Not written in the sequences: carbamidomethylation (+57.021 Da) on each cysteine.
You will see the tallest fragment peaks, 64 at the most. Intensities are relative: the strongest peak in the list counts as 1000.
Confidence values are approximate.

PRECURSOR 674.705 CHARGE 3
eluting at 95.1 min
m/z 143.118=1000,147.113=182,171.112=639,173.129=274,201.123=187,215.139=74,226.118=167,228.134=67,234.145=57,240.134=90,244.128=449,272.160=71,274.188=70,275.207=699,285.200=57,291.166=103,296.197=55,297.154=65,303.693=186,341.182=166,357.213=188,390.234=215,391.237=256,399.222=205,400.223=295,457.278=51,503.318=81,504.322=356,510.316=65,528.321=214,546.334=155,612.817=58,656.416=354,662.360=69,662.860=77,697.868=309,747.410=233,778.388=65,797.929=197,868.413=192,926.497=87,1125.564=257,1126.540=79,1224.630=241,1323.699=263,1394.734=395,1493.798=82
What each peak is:
147.113  y1
234.145  y2
291.166  y3
868.413  y8
1125.564  y10
1224.630  y11
612.817  y11++
1323.699  y12
662.360  y12++
1394.734  y13
697.868  y13++
1493.798  y14
747.410  y14++
797.929  y15++
926.497  y18++
171.112  b2
228.134  b3
297.154  b4-H2O
143.118  a2
173.129  internal-SL-CO
201.123  internal-SL
215.139  internal-LT
272.160  internal-TVA
662.860  y12++ M+1
Putative peptide: GLGSLTVAVVTRPFGFEGSK - 99%
PTMs: none | Matched intensity: 53% | Bond coverage: 12 of 19 | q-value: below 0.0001 | Protein: Cell division protein FtsZ (ftsZ, A0AAX1K0U4) | Order not fixed by the main ion series: G1-L2, S4-L5, T11-R12, P13-E17

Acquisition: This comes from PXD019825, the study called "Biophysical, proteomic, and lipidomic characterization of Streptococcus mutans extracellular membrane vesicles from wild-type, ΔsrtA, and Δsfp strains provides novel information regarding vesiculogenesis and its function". Sample organism: Streptococcus mutans serotype C. Conditions of this sample: material: cytoplasmic membrane; medium: Terleckyj defined medium; genotype: sfp deletion. Protease for the digest: trypsin. Data acquired on Q Exactive HF.